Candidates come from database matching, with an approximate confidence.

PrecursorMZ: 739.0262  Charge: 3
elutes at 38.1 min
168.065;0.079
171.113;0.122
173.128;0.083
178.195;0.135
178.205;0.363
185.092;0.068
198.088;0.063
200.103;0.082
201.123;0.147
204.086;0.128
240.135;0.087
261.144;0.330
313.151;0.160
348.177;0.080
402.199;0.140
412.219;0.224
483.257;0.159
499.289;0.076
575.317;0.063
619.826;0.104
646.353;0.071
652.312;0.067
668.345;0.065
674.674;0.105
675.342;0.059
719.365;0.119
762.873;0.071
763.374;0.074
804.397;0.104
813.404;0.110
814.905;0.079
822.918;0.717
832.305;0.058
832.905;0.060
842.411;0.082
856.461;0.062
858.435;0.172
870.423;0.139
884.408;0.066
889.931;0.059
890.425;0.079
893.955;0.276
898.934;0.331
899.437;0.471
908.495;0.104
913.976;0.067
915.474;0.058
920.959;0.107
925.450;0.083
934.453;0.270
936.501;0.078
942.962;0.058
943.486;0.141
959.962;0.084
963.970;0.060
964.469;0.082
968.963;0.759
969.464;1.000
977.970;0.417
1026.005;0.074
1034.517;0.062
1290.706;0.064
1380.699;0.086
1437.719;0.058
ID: AVEKAGLADQMSHVSTGGGASLE [0.90]
Calculated mass: 2214.0587 Da; Share of listed intensity explained: 54%; Bonds covered: 10 of 22; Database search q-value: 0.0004; Neutral mass: 2214.057 Da
Annotation:
168.065;0.079 none
171.113;0.122 b2
173.128;0.083 internal SL-CO
178.195;0.135 none
178.205;0.363 none
185.092;0.068 none
198.088;0.063 none
200.103;0.082 none
201.123;0.147 internal SL
204.086;0.128 none
240.135;0.087 none
261.144;0.330 y2
313.151;0.160 none
348.177;0.080 y3
402.199;0.140 none
412.219;0.224 none
483.257;0.159 b10-H2O(2+)
499.289;0.076 b5
575.317;0.063 none
619.826;0.104 none
646.353;0.071 none
652.312;0.067 none
668.345;0.065 none
674.674;0.105 none
675.342;0.059 none
719.365;0.119 b14(2+)
762.873;0.071 b15(2+)
763.374;0.074 b15(2+) iso1
804.397;0.104 b16-H2O(2+)
813.404;0.110 b16(2+)
814.905;0.079 none
822.918;0.717 none
832.305;0.058 none
832.905;0.060 b17-H2O(2+)
842.411;0.082 none
856.461;0.062 none
858.435;0.172 none
870.423;0.139 b18(2+)
884.408;0.066 none
889.931;0.059 b19-H2O(2+)
890.425;0.079 b19-NH3(2+)
893.955;0.276 none
898.934;0.331 b19(2+)
899.437;0.471 b19(2+) iso1
908.495;0.104 none
913.976;0.067 none
915.474;0.058 none
920.959;0.107 none
925.450;0.083 b20-H2O(2+)
934.453;0.270 b20(2+)
936.501;0.078 none
942.962;0.058 none
943.486;0.141 none
959.962;0.084 none
963.970;0.060 none
964.469;0.082 none
968.963;0.759 b21-H2O(2+)
969.464;1.000 b21-NH3(2+)
977.970;0.417 b21(2+)
1026.005;0.074 b22-NH3(2+)
1034.517;0.062 b22(2+)
1290.706;0.064 none
1380.699;0.086 none
1437.719;0.058 b14

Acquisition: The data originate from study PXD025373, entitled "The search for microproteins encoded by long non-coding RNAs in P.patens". Sample from Physcomitrium patens. Sample details: material: gametophore; extract: endogenous peptides. The experiment did not involve protease digestion of the sample. Instrument: Q Exactive HF; fragmentation: HCD.